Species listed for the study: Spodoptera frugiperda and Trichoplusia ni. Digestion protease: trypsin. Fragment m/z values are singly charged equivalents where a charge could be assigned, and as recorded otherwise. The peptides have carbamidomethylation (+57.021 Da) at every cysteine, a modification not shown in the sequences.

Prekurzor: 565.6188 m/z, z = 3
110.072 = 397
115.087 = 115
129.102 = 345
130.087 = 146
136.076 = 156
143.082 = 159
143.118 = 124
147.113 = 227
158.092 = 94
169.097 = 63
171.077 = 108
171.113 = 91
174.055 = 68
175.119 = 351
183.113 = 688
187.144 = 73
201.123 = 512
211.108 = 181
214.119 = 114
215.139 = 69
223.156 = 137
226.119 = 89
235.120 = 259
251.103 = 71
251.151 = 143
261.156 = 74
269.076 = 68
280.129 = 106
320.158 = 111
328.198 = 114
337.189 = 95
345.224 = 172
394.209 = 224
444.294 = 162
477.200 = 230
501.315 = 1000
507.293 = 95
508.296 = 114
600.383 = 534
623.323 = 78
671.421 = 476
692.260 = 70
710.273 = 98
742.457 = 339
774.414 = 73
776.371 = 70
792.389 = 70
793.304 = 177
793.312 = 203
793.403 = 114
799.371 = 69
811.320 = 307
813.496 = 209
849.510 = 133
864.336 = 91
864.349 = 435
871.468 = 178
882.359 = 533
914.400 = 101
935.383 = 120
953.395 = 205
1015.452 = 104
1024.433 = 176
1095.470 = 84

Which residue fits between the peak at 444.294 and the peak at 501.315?
A residue mass of 57.021, that of glycine (G), matches the observed gap of 57.021.

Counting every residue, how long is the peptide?
Peptide length = 18 residues.

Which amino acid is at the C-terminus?
R (arginine).

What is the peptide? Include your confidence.
1. HPGTSDDTAAAAVGVGLR (confident, 99%)

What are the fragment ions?
y1 = 175.119; y3 = 345.224; y4 = 444.294; y5 = 501.315; y6 = 600.383; y7 = 671.421; y8 = 742.457; y9 = 813.496; b2 = 235.120; b7 = 710.273; b8 = 811.320; b9 = 882.359; b10 = 953.395; b10 2+ = 477.200; b11 = 1024.433; b12 = 1095.470; y1-NH3 = 158.092; y3-NH3 = 328.198; b7-H2O = 692.260; b8-H2O = 793.312; b9-H2O = 864.349; b10-H2O = 935.383; int AA-CO = 115.087; int AA = 143.082; int AV-CO = 143.118; int AV = 171.113; int AAA = 214.119; imm. H = 110.072

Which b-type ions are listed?
b2, b7, b8, b9, b10, b11 and b12.